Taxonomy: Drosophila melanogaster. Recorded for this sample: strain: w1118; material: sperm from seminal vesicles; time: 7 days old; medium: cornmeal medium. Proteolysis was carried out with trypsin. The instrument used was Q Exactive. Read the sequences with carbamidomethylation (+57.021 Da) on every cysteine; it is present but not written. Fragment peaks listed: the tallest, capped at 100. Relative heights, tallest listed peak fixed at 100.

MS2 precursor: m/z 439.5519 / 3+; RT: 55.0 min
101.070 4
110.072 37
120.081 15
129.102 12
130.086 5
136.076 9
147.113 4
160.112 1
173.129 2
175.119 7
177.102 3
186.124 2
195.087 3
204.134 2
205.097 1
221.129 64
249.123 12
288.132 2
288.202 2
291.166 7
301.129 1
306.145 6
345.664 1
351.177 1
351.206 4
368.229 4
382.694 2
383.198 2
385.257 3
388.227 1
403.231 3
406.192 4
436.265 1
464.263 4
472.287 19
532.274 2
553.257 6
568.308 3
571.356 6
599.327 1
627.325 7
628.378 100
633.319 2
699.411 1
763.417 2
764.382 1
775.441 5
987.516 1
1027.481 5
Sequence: HGVGIYHFN(+0.98)SGK
Estimated confidence: high
Modifications: deamidation on N9
Chemical formula: C60H85N17O17
Monoisotopic mass: 1315.6309 Da
Cleavages seen: 9 of 11
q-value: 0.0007
Protein match: AT19426p (Rsph1, Q9VK29)
Location: 130-141
Organism: Drosophila melanogaster
Observed mass: 1315.634 Da
Order not shown by the fragments: H1-G2, V3-G4
Fragment assignments: Imm-H (110.072) | Imm-F (120.081) | y1-H2O (129.102) | y1-NH3 (130.086) | Imm-Y (136.076) | y1 (147.113) | y2-H2O (186.124) | b2 (195.087) | y2 (204.134) | y3 (291.166) | y6++ (345.664) | b4 (351.177) | b7++ (382.694) | y4 (406.192) | a5 (436.265) | b5 (464.263) | y5 (553.257) | a6 (599.327) | b6 (627.325) | b7 (764.382)